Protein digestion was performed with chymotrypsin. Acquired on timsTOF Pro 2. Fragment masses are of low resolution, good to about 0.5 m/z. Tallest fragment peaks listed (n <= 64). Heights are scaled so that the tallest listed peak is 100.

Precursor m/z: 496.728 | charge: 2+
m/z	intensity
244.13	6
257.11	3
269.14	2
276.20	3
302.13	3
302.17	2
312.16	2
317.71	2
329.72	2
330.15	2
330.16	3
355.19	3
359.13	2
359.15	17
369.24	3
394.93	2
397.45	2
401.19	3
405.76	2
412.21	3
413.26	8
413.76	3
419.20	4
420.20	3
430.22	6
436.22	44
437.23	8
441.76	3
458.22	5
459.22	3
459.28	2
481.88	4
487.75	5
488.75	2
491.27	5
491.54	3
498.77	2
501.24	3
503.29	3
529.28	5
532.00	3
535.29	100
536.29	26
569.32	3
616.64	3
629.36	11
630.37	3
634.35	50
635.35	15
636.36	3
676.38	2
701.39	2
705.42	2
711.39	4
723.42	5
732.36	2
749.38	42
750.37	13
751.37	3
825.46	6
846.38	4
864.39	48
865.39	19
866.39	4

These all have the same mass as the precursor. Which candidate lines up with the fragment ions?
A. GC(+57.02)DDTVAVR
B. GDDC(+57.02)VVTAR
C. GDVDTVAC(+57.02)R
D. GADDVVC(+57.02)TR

GADDVVC(+57.02)TR, listed as D. The matched b and y ions number 0 for A, 1 for B, 2 for C and 10 for D.

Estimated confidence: 99%
Assignments: 244.13: b3; 276.20: y2; 359.15: b4; 419.20: y3-NH3; 436.22: y3; 437.23: y3 13C; 458.22: b5; 535.29: y4; 536.29: y4 13C; 634.35: y5; 635.35: y5 13C; 732.36: y6-NH3; 749.38: y6; 750.37: y6 13C; 846.38: y7-H2O; 864.39: y7; 865.39: y7 13C